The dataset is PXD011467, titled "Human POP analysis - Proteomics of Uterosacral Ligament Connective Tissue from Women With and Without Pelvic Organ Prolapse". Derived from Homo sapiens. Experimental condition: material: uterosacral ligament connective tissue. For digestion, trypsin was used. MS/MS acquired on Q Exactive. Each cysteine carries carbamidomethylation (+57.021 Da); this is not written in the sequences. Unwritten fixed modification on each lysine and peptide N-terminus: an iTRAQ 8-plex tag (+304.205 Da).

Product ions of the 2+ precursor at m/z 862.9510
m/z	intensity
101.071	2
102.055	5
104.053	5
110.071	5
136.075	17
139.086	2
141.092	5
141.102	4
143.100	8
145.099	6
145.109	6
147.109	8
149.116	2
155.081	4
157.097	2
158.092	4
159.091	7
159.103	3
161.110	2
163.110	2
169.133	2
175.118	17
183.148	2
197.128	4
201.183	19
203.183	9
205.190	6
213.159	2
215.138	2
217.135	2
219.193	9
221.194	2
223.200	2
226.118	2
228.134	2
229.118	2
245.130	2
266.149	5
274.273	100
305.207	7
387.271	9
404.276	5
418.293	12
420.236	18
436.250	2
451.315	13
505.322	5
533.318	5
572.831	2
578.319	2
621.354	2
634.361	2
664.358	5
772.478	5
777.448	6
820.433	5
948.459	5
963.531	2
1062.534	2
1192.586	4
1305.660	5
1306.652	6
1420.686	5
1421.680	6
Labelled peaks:
* 175.118 = y1
* 387.271 = y3
* 948.459 = y7
* 1192.586 = y9
* 1305.660 = y10
* 420.236 = b1
* 533.318 = b2
* 664.358 = b3
* 777.448 = b4
* 963.531 = b5
* 158.092 = y1-NH3
* 505.322 = a2
* 102.055 = imm. E
* 104.053 = imm. M
* 159.091 = imm. W
* 1306.652 = y10 M+1
Match: DLMLWMEDVIR - very strong, 99%
Calculated mass: 1723.8944 Da
Source protein: Spectrin beta chain, non-erythrocytic 1 (SPTBN1, Q01082)
Location: 1922-1932
Order not fixed by the main ion series: M6-D8, V9-I10